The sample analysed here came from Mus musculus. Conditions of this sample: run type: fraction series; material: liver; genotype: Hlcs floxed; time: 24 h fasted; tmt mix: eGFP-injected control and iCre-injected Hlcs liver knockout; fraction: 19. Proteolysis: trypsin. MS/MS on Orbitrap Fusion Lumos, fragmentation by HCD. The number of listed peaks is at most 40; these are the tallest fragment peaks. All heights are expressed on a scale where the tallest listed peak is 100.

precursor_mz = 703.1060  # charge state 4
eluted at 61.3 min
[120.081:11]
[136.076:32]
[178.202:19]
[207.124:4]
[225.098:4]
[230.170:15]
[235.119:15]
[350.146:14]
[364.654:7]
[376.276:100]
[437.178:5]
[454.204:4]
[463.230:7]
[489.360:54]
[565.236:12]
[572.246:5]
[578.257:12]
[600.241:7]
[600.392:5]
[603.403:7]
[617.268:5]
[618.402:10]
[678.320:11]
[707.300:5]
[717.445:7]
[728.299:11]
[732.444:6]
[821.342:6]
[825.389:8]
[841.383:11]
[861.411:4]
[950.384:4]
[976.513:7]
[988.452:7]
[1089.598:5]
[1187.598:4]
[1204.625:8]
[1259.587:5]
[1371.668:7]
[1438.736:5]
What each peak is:
376.276 → y1 +K(tmt)
489.360 → y2 +L
618.402 → y3 +E
732.444 → y4 +N
976.513 → y6 +DE
1089.598 → y7 +I
1204.625 → y8 +D
1438.736 → y10 +PH
600.241 → b5
728.299 → b6 +Q
364.654 → b6²⁺
841.383 → b7 +L
988.452 → b8 +F
1371.668 → b12
600.392 → y3-H2O
1187.598 → y8-NH3
572.246 → a5
207.124 → internal PH-CO
225.098 → internal SH
235.119 → internal PH
350.146 → internal PHD
437.178 → internal PDSH
463.230 → internal LPHD
565.236 → internal PDSHQ
578.257 → internal PHDID
678.320 → internal PDSHQL
707.300 → internal PHDIDE
120.081 → immonium F
136.076 → immonium Y
230.170 → tag ion
Ranking:
1) YPDSHQLFVGNLPHDIDENELK(tmt) (confident, 99%)
Chemical formula: C123[13C]4H190N31[15N]O40 | Theoretical neutral mass: 2808.3922 Da | Error: +1.0 ppm | Bond coverage: 12 of 21 | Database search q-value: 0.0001 | Protein's organism: Mus musculus | Measured neutral mass: 2808.395 Da | Order taken from the database: Y1-H5, V9-L12, P13-H14, D17-E18